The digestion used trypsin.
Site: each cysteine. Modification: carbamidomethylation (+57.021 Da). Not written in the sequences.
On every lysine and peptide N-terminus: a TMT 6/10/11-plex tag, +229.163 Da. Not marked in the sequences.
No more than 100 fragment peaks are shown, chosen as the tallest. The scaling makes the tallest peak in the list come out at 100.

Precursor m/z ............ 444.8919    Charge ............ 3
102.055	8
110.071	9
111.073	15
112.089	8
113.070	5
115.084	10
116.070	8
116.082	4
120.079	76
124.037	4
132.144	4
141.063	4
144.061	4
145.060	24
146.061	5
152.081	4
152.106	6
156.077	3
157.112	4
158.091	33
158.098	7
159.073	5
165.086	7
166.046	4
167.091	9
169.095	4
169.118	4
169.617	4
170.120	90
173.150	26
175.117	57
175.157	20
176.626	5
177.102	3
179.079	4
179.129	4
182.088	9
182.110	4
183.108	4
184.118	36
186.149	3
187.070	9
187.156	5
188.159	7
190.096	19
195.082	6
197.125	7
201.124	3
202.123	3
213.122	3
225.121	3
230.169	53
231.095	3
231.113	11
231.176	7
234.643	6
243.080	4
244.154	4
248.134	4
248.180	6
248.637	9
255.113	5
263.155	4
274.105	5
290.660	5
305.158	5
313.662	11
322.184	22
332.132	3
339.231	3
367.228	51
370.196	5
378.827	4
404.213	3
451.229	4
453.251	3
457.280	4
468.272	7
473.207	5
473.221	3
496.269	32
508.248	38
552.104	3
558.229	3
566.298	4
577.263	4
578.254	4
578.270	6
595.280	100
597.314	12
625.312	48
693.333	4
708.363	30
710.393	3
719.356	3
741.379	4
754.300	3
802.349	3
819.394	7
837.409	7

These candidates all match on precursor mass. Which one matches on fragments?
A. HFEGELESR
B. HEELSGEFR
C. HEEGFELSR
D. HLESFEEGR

Answer: B (HEELSGEFR).

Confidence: highly likely, 90%
Interpreted peaks:
175.117 y1
322.184 y2
451.229 y3
508.248 y4
595.280 y5
708.363 y6
837.409 y7
367.228 b1
184.118 b1^2
496.269 b2
248.637 b2^2
625.312 b3
158.091 y1-NH3
305.158 y2-NH3
577.263 y5-H2O
578.254 y5-NH3
819.394 y7-H2O
404.213 b5-H2O^2
339.231 a1
468.272 a2
597.314 a3
145.060 SG internal
187.070 GE internal
201.124 LS internal
102.055 E immonium
110.071 H immonium
120.079 F immonium
230.169 tag ion